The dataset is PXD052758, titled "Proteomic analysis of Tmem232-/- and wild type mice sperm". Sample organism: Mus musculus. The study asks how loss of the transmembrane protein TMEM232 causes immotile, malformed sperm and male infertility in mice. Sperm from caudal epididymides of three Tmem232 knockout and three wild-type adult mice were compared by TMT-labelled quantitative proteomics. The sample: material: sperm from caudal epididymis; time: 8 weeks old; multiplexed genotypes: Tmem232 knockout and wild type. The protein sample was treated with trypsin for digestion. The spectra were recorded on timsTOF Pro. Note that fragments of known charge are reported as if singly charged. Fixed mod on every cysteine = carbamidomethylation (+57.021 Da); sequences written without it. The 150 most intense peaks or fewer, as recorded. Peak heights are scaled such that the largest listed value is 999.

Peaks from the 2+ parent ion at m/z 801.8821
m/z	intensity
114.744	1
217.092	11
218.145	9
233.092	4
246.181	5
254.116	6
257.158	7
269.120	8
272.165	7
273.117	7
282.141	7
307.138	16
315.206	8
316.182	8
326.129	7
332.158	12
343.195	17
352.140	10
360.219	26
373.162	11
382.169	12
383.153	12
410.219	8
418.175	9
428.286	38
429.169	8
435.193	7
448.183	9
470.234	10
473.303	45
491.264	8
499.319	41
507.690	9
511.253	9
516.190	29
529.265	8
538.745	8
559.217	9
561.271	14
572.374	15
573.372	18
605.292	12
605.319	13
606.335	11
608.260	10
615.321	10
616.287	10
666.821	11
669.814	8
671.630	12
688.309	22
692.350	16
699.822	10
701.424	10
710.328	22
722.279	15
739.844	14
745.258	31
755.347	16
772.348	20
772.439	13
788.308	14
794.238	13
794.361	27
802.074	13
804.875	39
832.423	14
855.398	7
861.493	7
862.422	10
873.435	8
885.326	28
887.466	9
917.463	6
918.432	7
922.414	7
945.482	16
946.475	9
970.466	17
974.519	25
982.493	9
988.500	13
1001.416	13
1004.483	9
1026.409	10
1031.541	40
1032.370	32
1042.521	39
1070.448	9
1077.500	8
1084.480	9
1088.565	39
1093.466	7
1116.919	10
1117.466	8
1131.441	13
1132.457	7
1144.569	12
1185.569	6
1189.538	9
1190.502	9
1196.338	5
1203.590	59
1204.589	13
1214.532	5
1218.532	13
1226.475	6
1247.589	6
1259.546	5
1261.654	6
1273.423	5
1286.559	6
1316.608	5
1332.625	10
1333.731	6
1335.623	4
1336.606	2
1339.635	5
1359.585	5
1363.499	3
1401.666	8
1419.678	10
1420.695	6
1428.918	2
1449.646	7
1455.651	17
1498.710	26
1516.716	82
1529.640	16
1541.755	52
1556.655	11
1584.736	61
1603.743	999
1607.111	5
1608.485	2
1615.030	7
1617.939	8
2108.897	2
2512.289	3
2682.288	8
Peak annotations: 246.181 is y2, 254.116 is b3-H2O, 343.195 is y3-NH3, 360.219 is y3, 383.153 is b4-H2O, 473.303 is y4, 572.374 is y5, 701.424 is y6, 885.326 is b10-NH3, 974.519 is y9, 1031.541 is y10, 1088.565 is y11, 1185.569 is y12-NH3, 1401.666 is y14-NH3, 1498.710 is y15-NH3
Rank 1: SPSENGGN[Deamidated]SAEVLNVK
Est. probability: 0.85
Close rivals: anything else - 0.15
Modifications: deamidation on N8
Calculated mass: 1601.7533 Da
Explained intensity: 11%
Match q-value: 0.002
Protein match: Myosin light chain kinase, smooth muscle (Mylk, Q6PDN3)
Location: 978-993
Organism: Mus musculus